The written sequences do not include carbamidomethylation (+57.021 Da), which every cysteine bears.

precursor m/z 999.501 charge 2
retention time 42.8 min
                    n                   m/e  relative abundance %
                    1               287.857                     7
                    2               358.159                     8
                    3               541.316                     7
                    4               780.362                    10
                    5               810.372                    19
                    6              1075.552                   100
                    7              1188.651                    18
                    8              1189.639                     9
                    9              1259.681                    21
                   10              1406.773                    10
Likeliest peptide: DLEFSFALPVVFSQNER 90%
PTMs: none
Formula: C92H136N22O28
Calculated monoisotopic mass: 1996.9894 Da
Intensity explained: 84%
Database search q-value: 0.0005
Source protein: Porin (MXAN_3553, Q1D6H7)
Position in protein: 94-110
Protein's organism: Myxococcus xanthus
Neutral mass: 1996.987 Da
Stretches of unproven order: D1-E3, F4-F6, P9-V11, F12-R17
Annotated peaks: y9 (1075.552), y11 (1259.681), b7 (810.372), y10 (1188.651), y6 (780.362), b3 (358.159)

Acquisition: Sample from Myxococcus xanthus DK 1622. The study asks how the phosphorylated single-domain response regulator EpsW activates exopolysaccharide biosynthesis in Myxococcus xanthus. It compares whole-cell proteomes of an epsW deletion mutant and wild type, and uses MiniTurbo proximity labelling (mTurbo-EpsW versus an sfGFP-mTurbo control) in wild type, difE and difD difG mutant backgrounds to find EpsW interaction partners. Experimental condition: strain: DK1622 background; material: cells. The proteins had been digested by trypsin. Spectra were recorded on Orbitrap Exploris 480 using HCD fragmentation.